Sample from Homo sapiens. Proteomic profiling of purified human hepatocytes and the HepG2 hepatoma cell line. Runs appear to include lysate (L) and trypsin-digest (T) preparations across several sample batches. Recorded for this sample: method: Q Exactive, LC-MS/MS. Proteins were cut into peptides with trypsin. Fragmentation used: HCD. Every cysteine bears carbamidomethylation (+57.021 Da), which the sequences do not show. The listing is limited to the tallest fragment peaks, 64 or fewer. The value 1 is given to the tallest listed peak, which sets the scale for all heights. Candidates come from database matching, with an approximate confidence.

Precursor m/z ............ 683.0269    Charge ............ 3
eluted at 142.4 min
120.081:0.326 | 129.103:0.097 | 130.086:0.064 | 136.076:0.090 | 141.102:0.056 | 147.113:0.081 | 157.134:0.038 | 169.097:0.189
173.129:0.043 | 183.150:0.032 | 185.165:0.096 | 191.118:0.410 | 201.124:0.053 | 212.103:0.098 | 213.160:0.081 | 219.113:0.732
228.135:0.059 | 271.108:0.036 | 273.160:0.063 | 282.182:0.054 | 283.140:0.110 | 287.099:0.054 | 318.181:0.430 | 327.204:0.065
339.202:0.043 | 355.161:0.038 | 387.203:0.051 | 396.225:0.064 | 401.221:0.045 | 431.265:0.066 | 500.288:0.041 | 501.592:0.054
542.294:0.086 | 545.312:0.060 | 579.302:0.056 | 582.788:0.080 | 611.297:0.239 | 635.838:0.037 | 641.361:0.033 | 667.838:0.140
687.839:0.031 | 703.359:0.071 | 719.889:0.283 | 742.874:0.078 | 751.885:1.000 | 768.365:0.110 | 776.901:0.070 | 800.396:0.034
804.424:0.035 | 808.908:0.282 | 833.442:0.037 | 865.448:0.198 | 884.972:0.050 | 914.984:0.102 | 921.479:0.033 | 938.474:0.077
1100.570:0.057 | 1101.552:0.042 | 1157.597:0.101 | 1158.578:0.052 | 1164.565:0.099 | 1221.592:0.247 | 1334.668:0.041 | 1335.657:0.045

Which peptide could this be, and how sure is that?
{"AFVLNPAIGPEGLSGSSRM(+15.99)K": "99%"}

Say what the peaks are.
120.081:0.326 imm F | 129.103:0.097 y1-H2O | 130.086:0.064 y1-NH3 | 136.076:0.090 none | 141.102:0.056 PA-CO internal | 147.113:0.081 y1 | 157.134:0.038 none | 169.097:0.189 PA internal
173.129:0.043 LS-CO internal | 183.150:0.032 none | 185.165:0.096 VL-CO internal | 191.118:0.410 a2 | 201.124:0.053 LS internal | 212.103:0.098 NP internal | 213.160:0.081 VL internal | 219.113:0.732 b2
228.135:0.059 LN internal | 271.108:0.036 none | 273.160:0.063 none | 282.182:0.054 PAI internal | 283.140:0.110 NPA internal | 287.099:0.054 none | 318.181:0.430 b3 | 327.204:0.065 VLN internal
339.202:0.043 PAIG internal | 355.161:0.038 none | 387.203:0.051 none | 396.225:0.064 LNPA internal | 401.221:0.045 none | 431.265:0.066 b4 | 500.288:0.041 none | 501.592:0.054 none
542.294:0.086 none | 545.312:0.060 b5 | 579.302:0.056 y12-CH4SO 2+ | 582.788:0.080 y11 2+ | 611.297:0.239 y12 2+ | 635.838:0.037 y13-CH4SO 2+ | 641.361:0.033 none | 667.838:0.140 y13 2+
687.839:0.031 none | 703.359:0.071 y14 2+ | 719.889:0.283 y15-CH4SO 2+ | 742.874:0.078 y15-H2O 2+ | 751.885:1.000 y15 2+ | 768.365:0.110 y7 | 776.901:0.070 none | 800.396:0.034 y16-NH3 2+
804.424:0.035 none | 808.908:0.282 y16 2+ | 833.442:0.037 none | 865.448:0.198 y17 2+ | 884.972:0.050 none | 914.984:0.102 y18 2+ | 921.479:0.033 none | 938.474:0.077 y9
1100.570:0.057 y11-CH4SO | 1101.552:0.042 none | 1157.597:0.101 y12-CH4SO | 1158.578:0.052 none | 1164.565:0.099 y11 | 1221.592:0.247 y12 | 1334.668:0.041 y13 | 1335.657:0.045 none

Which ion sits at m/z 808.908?
It is y16 2+ at m/z 808.908: the last 16 residues (NPAIGPEGLSGSSRMK), charge 2+.

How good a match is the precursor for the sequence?
The deviation from the calculated m/z of 683.0262 is +1.0 ppm.

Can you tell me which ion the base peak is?
That peak, m/z 751.885, is y15 2+: the last 15 residues (PAIGPEGLSGSSRMK), charge 2+.

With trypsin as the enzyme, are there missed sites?
Missed cleavages: 1; C-terminal to R18.